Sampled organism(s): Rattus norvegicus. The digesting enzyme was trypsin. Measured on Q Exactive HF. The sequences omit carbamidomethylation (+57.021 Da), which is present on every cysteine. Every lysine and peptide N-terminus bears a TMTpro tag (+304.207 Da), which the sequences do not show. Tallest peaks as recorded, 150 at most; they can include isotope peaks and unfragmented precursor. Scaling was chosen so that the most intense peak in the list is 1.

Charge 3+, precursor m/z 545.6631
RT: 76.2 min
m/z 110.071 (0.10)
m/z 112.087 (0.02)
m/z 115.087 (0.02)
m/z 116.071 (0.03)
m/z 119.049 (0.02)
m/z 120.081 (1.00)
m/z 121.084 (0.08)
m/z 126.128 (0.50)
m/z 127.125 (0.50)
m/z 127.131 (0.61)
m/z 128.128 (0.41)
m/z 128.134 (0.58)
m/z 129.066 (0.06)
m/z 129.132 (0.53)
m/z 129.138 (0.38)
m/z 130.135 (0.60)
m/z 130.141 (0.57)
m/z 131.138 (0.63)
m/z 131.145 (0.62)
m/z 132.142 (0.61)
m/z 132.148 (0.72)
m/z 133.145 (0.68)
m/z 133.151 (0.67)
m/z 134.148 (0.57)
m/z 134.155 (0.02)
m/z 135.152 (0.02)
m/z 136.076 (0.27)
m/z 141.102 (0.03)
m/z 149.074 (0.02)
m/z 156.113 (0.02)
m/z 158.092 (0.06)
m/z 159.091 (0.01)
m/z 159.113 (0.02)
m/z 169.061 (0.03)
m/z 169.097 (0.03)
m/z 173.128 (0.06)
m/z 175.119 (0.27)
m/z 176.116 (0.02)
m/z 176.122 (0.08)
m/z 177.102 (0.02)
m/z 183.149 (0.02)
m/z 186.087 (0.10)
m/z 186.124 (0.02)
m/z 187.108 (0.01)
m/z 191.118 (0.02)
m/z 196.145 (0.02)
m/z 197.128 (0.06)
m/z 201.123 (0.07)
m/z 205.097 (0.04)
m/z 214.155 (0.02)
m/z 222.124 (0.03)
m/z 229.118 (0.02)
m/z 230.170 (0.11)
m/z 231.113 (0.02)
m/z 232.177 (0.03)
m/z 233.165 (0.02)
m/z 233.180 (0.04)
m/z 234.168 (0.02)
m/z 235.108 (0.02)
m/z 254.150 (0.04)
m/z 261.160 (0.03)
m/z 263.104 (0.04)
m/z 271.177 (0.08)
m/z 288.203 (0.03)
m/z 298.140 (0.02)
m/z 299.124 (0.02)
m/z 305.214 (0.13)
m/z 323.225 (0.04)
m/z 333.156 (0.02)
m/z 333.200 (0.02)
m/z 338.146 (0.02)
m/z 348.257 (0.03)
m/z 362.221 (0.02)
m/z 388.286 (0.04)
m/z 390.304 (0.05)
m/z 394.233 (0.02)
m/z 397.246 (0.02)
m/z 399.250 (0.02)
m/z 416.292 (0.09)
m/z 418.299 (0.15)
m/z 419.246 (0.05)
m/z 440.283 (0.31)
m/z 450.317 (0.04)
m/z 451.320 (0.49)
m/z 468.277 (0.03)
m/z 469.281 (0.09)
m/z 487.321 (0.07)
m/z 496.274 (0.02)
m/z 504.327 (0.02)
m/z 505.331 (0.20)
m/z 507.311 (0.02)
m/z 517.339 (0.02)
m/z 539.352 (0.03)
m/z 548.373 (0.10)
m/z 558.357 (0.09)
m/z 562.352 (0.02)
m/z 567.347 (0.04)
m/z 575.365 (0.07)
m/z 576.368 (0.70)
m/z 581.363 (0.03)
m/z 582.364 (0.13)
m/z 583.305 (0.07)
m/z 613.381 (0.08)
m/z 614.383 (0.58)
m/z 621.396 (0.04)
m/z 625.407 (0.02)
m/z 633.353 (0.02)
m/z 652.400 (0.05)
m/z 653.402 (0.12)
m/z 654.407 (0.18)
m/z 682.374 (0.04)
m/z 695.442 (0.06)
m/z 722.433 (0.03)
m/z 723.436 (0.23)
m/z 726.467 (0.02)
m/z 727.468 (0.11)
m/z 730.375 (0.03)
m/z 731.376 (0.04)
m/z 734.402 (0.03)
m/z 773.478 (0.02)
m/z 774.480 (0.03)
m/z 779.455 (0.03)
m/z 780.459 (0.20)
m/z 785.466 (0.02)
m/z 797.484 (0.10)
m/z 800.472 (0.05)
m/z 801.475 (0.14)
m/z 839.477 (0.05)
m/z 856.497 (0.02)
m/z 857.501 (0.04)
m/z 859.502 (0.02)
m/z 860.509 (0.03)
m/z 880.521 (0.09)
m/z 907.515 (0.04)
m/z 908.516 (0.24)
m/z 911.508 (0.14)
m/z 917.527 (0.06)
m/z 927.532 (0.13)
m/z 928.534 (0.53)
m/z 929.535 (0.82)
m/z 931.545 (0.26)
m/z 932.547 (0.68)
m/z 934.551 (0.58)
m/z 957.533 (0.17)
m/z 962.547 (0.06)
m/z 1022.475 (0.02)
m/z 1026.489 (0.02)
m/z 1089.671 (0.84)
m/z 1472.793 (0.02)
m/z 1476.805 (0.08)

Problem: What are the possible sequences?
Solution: {"LSAFGQIYK": 0.99}

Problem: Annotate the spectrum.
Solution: 120.08 (Imm-F), 121.08 (Imm-F isotope), 126.13 (tag reporter), 127.13 (tag reporter), 127.13 (tag reporter), 128.13 (tag reporter), 128.13 (tag reporter), 129.13 (tag reporter), 129.14 (tag reporter), 130.14 (tag reporter), 130.14 (tag reporter), 131.14 (tag reporter), 131.15 (tag reporter), 132.14 (tag reporter), 132.15 (tag reporter), 133.15 (tag reporter), 133.15 (tag reporter), 134.15 (tag reporter), 134.16 (tag reporter), 135.15 (tag reporter), 136.08 (Imm-Y), 305.21 (cleaved tag), 333.16 (int FGQ), 390.30 (a1), 418.30 (b1), 451.32 (y1), 487.32 (b2-18), 505.33 (b2), 548.37 (a3), 558.36 (b3-18), 576.37 (b3), 614.38 (y2), 695.44 (a4), 723.44 (b4), 727.47 (y3), 780.46 (b5), 880.52 (a6), 908.52 (b6)

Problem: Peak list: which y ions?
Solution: y1, y2 and y3.

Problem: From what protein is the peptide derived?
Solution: Spermatid perinuclear RNA-binding protein (Strbp, Q9JKU6), residues 316 to 324.

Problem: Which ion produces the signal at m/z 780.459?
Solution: Peak m/z 780.459 -> b5: the first 5 residues (LSAFG), charge 1+.

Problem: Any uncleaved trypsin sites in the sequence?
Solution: None.